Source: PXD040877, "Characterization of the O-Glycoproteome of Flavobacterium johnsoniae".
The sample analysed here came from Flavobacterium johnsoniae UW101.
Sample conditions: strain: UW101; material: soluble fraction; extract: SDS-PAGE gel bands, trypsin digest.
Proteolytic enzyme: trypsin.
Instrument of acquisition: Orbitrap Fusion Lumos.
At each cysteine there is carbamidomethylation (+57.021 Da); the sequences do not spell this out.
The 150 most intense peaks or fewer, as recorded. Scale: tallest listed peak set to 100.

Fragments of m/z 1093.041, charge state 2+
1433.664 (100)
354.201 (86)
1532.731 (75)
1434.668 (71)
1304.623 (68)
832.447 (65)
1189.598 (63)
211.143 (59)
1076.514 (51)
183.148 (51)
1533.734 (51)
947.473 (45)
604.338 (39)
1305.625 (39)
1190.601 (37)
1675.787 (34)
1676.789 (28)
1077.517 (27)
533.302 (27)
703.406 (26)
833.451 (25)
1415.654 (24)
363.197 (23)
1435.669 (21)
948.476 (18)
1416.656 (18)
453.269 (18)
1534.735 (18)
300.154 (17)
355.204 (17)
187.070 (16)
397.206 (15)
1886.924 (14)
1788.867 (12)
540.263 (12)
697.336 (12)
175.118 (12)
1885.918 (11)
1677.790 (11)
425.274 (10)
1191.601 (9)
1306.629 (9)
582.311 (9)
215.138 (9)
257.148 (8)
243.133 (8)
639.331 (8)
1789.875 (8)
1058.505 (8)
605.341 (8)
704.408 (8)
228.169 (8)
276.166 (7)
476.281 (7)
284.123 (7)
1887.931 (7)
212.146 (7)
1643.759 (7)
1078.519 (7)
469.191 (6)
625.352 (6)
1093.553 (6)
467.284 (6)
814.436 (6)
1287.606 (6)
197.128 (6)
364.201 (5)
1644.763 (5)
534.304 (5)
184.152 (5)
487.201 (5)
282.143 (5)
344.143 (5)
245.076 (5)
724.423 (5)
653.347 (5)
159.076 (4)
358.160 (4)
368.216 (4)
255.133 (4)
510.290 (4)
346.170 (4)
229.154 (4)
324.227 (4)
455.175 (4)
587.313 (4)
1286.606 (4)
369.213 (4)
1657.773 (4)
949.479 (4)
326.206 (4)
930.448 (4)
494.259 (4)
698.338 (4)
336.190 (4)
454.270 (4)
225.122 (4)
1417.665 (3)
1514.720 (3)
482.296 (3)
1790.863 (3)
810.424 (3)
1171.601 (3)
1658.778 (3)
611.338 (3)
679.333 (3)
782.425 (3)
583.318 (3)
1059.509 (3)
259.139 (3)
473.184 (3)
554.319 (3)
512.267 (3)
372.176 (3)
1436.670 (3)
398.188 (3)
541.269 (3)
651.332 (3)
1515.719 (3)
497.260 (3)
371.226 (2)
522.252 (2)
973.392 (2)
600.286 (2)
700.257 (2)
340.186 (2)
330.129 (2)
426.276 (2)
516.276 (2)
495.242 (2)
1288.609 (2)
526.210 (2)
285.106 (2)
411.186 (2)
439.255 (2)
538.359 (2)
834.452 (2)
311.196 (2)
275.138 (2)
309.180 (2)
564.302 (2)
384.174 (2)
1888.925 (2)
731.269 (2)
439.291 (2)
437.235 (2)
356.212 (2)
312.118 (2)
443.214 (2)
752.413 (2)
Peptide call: GELPLE[Methyl]VEDLEDEVAGLSTR
Confidence in the match: good
Also possible: -
Calculated monoisotopic mass: 2184.0798 Da; Cleavages seen: 18 of 19; Taxon: Flavobacterium johnsoniae; Observed mass: 2184.067 Da; Order taken from the database: G1-E2
Labelled peaks: 1433.664 y13; 354.201 int(PLE[Methyl]); 1532.731 y14; 1434.668 y13 isotope; 1304.623 y12; 832.447 y8; 1189.598 y11; 211.143 int(LP); 1076.514 y10; 183.148 int(LP-CO); 1533.734 y14 isotope; 947.473 y9; 604.338 y6; 1305.625 y12 isotope; 1190.601 y11 isotope; 1675.787 y15; 1676.789 y15 isotope; 1077.517 y10 isotope; 533.302 y5; 703.406 y7; 833.451 y8 isotope; 1415.654 y13-H2O; 363.197 y3; 1435.669 y13 2nd isotope; 948.476 y9 isotope; 1416.656 y13-H2O isotope; 453.269 int(ELPL); 1534.735 y14 2nd isotope; 300.154 b3; 355.204 int(PLE[Methyl]) isotope; 187.070 b2; 397.206 b4; 1886.924 y17 isotope; 1788.867 y16; 697.336 int(PLE[Methyl]VED); 175.118 y1; 1885.918 y17; 1677.790 y15 2nd isotope; 1191.601 y11 2nd isotope; 1306.629 y12 2nd isotope; 582.311 int(PLE[Methyl]VE); 215.138 int(EL-CO); 257.148 int(LE[Methyl]); 243.133 int(EL); 1789.875 y16 isotope; 1058.505 y10-H2O; 605.341 y6 isotope; 704.408 y7 isotope; 276.166 y2; 476.281 y4; 1887.931 y17 2nd isotope; 212.146 int(LP) isotope; 1078.519 y10 2nd isotope; 625.352 a6; 467.284 int(LPLE[Methyl]); 814.436 y8-H2O; 1287.606 y12-NH3; 364.201 y3 isotope; 534.304 y5 isotope; 184.152 int(LP-CO) isotope; 487.201 int(E[Methyl]VED); 282.143 b3-H2O; 344.143 int(VED); 245.076 int(ED); 724.423 a7; 653.347 b6; 159.076 a2; 358.160 int(EDL); 510.290 b5; 346.170 y3-NH3; 229.154 int(LE[Methyl]-CO); 324.227 int(LPL); 587.313 y6-NH3; 1286.606 y12-H2O; 369.213 a4; 1657.773 y15-H2O; 949.479 y9 2nd isotope; 930.448 y9-NH3; 698.338 int(PLE[Methyl]VED) isotope; 336.190 int(PLE[Methyl]-H2O); 454.270 int(ELPL) isotope; 225.122 int(EL-H2O); 1417.665 y13-H2O 2nd isotope; 1514.720 y14-H2O; 482.296 a5; 1790.863 y16 2nd isotope; 1658.778 y15-H2O isotope; 583.318 int(PLE[Methyl]VE) isotope; 1059.509 y10-H2O isotope; 259.139 y2-NH3; 473.184 int(DLED); 372.176 int(E[Methyl]VE); 1436.670 y13 3rd isotope; 1515.719 y14-H2O isotope; 340.186 int(ELP); 516.276 y5-NH3; 1288.609 y12-NH3 isotope; 834.452 y8 2nd isotope; 1888.925 y17 3rd isotope; 752.413 b7